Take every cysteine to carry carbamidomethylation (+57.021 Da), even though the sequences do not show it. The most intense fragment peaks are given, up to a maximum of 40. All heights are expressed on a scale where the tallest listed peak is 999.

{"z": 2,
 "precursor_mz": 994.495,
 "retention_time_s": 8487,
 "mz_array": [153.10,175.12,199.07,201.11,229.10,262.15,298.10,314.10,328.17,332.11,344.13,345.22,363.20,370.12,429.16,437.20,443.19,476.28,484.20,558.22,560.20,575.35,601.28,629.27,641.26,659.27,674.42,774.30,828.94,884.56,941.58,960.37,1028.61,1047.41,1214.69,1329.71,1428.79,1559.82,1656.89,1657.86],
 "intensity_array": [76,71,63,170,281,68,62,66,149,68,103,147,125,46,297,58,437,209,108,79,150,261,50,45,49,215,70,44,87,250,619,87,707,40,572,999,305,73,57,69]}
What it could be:
#1 DTDPMVDWSGPLVVLTSR (confidence 0.99)
Mods: none | Monoisotopic mass: 1986.9721 Da | Cleavages seen: 14 of 17 | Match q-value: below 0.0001 | Protein's organism: Bdellovibrio bacteriovorus | Observed mass: 1986.975 Da | Residues whose order the peaks leave open: D1-D3, P11-L12
Labelled peaks: 1329.71 (y12) | 1028.61 (y10) | 941.58 (y9) | 1214.69 (y11) | 443.19 (internal DPMV) | 1428.79 (y13) | 429.16 (b4) | 229.10 (internal PM) | 575.35 (y5) | 884.56 (y8) | 659.27 (b6) | 476.28 (y4) | 201.11 (internal PM-CO) | 560.20 (b5) | 328.17 (internal PMV) | 363.20 (y3) | 344.13 (internal DPM) | 960.37 (b8) | 828.94 (y15^2+) | 1559.82 (y14) | 175.12 (y1) | 674.42 (y6) | 262.15 (y2) | 332.11 (b3) | 314.10 (b3-H2O) | 199.07 (b2-H2O) | 1656.89 (y15) | 641.26 (b6-H2O) | 629.27 (internal PMVDW) | 774.30 (b7) | 1047.41 (b9)

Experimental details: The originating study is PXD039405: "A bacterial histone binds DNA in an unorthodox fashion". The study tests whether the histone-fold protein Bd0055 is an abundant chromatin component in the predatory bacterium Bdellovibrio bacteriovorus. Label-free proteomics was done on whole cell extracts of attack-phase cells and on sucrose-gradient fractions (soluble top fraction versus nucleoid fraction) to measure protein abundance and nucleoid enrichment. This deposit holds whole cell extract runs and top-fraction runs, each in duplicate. Sample conditions: organism: Bdellovibrio bacteriovorus; material: cells; extract: whole cell extract; method: Q Exactive, HCD, 120 min gradient. Proteins were cut into peptides with trypsin. The experiment used HCD for fragmentation.